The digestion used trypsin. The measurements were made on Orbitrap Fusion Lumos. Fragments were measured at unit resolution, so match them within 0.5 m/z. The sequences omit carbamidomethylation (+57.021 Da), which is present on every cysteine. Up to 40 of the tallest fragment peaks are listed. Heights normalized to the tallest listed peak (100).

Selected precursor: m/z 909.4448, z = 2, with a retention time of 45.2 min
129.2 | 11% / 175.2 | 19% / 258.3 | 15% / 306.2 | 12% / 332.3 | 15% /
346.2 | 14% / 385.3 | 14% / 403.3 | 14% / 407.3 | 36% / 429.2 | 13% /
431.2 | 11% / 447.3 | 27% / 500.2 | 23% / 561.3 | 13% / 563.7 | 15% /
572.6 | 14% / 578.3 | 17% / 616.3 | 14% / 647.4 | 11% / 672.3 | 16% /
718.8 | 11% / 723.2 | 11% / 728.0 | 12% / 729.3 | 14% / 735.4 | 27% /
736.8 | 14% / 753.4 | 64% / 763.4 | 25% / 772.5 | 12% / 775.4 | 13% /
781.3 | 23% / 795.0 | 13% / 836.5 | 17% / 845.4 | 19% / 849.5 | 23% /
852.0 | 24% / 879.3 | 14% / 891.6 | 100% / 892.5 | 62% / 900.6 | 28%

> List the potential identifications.
DLRDGDHYATLNTAQK
Confidence in the match: 0.99

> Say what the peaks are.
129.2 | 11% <y1-H2O> / 175.2 | 19% <?> / 258.3 | 15% <?> / 306.2 | 12% <?> / 332.3 | 15% <?> /
346.2 | 14% <y3> / 385.3 | 14% <b3> / 403.3 | 14% <?> / 407.3 | 36% <?> / 429.2 | 13% <y4-H2O> /
431.2 | 11% <?> / 447.3 | 27% <y4> / 500.2 | 23% <b4> / 561.3 | 13% <y5> / 563.7 | 15% <?> /
572.6 | 14% <?> / 578.3 | 17% <?> / 616.3 | 14% <?> / 647.4 | 11% <?> / 672.3 | 16% <b6> /
718.8 | 11% <?> / 723.2 | 11% <?> / 728.0 | 12% <?> / 729.3 | 14% <?> / 735.4 | 27% <?> /
736.8 | 14% <?> / 753.4 | 64% <?> / 763.4 | 25% <?> / 772.5 | 12% <b14++> / 775.4 | 13% <y7> /
781.3 | 23% <a7> / 795.0 | 13% <?> / 836.5 | 17% <?> / 845.4 | 19% <?> / 849.5 | 23% <?> /
852.0 | 24% <y15++> / 879.3 | 14% <?> / 891.6 | 100% <?> / 892.5 | 62% <?> / 900.6 | 28% <prec-H2O++>

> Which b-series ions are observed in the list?
b3, b4, b6 and b14.

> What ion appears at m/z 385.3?
The ion at m/z 385.3 is b3, corresponding to the first 3 residues (DLR), charge 1+.

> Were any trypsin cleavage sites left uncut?
No cut occurred after R3, so the count is 1.

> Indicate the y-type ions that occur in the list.
y3, y4, y5, y7 and y15.